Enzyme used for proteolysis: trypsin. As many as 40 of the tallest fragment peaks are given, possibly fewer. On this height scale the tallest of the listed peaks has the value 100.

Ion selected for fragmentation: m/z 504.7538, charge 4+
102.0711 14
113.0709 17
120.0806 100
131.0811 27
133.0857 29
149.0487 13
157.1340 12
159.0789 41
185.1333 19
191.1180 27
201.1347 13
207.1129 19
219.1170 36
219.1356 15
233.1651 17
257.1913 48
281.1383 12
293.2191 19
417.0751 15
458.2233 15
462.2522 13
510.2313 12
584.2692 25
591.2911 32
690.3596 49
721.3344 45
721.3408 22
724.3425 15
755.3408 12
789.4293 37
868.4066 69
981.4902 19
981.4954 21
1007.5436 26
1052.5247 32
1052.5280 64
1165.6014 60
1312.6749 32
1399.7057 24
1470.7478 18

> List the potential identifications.
GTTGTQASFLALFHGNHEK [0.99]

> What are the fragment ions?
ion	m/z
y3^2	207.1129
y5	584.2692
y6	721.3408
y7	868.4066
y8	981.4902
y9	1052.5280
y10	1165.6014
y11	1312.6749
y12	1399.7057
y13	1470.7478
b2	159.0789
y4-NH3	510.2313
a2	131.0811
immonium F	120.0806

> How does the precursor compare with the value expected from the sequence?
The calculated m/z is 504.7538, so the error is 0.0 ppm.

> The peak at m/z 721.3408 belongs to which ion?
The m/z 721.3408 peak is y6, meaning the last 6 residues (HGNHEK), charge 1+.

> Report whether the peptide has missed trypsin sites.
No missed sites.

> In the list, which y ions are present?
y3, y5, y6, y7, y8, y9, y10, y11, y12 and y13.